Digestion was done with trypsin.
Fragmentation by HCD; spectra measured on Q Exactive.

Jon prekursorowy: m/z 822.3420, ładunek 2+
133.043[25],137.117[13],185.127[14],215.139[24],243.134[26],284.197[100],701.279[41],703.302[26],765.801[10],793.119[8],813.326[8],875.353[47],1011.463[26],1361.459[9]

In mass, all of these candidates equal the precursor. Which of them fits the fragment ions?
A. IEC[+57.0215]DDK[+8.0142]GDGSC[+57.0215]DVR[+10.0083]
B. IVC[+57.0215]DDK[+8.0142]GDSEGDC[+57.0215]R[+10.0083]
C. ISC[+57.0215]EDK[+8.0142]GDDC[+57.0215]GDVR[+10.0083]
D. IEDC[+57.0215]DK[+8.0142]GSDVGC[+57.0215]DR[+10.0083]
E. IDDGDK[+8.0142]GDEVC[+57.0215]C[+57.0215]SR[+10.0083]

Candidate A.

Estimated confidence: 0.99
Ions assigned: Imm-C(cam) = 133.043 | y1 = 185.127 | a2 = 215.139 | b2 = 243.134 | y2 = 284.197 | y12^2 = 701.279 | y6 = 703.302 | y13^2 = 765.801 | y8 = 875.353 | y9 = 1011.463